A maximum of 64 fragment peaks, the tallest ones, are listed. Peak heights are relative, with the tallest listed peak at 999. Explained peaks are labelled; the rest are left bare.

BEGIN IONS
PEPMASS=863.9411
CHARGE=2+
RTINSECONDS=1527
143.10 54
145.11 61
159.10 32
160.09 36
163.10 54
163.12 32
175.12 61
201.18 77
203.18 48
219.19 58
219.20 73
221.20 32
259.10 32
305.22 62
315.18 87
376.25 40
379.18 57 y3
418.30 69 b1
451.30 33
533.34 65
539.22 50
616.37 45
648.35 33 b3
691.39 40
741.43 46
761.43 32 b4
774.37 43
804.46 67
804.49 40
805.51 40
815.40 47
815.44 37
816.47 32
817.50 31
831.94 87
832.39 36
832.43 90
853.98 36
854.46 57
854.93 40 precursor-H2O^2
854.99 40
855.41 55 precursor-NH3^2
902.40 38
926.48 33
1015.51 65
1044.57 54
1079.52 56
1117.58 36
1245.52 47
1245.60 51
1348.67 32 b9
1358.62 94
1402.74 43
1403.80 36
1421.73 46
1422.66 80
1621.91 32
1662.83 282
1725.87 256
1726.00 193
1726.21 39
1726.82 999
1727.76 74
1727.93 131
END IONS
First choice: [+304.2054]-IDDLQWSADGM[+15.9949]R
Match confidence: good, 90%
Calculated monoisotopic mass: 1725.8299 Da | Backbone bonds with an ion: 4 of 11

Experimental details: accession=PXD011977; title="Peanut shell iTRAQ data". Organism of origin: Arachis hypogaea. Sample conditions: run type: fraction series; material: shell; extract: high-pH reversed-phase peptide fraction; itraq channels: mixed treatment conditions. Proteolysis: trypsin. The mass spectrometer used for acquisition was TripleTOF 5600.